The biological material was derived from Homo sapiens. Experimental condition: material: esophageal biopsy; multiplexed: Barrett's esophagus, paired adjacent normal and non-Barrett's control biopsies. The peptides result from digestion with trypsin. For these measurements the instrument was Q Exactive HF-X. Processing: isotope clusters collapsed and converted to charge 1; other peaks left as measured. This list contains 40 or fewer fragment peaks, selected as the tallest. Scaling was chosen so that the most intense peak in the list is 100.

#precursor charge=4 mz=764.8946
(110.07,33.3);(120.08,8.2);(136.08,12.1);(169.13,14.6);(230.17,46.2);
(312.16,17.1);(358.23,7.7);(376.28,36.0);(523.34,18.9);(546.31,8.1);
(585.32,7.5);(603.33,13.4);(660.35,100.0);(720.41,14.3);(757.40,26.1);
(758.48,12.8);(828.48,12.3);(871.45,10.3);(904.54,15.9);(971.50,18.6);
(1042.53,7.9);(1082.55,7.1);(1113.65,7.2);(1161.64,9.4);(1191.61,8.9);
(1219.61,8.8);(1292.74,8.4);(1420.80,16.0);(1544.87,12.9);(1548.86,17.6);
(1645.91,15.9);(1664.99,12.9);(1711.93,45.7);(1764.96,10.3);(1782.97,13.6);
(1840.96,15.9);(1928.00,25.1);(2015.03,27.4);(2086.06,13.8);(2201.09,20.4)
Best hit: (+229.16)-QTSGGPVDASSEYQQELERELFK(+229.16)
How sure: high, 99%
Modifications: a TMT 6/10/11-plex tag on the N-terminus and a TMT 6/10/11-plex tag on K23
Theoretical neutral mass: 3055.5504 Da
Intensity explained: 70%
Source protein: ATP synthase peripheral stalk subunit F6, mitochondrial (ATP5PF, P18859)
Position in protein: 55-77
Species: Homo sapiens
Order not shown by the fragments: T2-S3, E16-L21
Fragment ions: y1 (376.28) | y2 (523.34) | y8 (1292.74) | y9 (1420.80) | y10 (1548.86) | y11 (1711.93) | y12 (1840.96) | y13 (1928.00) | y14 (2015.03) | y15 (2086.06) | y16 (2201.09) | b1 (358.23) | b3 (546.31) | b4 (603.33) | b5 (660.35) | b6 (757.40) | b8 (971.50) | b9 (1042.53) | b4-H2O (585.32) | internal PVD (312.16) | imm F (120.08) | imm Y (136.08) | intact tag (230.17)